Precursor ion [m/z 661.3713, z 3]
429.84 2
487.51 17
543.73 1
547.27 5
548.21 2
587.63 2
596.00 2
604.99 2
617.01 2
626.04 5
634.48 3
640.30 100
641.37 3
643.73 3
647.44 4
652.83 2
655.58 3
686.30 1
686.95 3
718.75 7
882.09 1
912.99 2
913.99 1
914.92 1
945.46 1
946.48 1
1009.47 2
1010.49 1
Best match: none found

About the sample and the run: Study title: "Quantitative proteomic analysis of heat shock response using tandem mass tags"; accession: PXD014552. This sample is of Saccharomyces cerevisiae origin. Conditions of this sample: run type: fraction series; method: TMT 2-plex, multinotch SPS-MS3, Orbitrap Fusion; fraction: super-fraction 11. Low-resolution MS/MS; allow 0.5 m/z on fragment masses.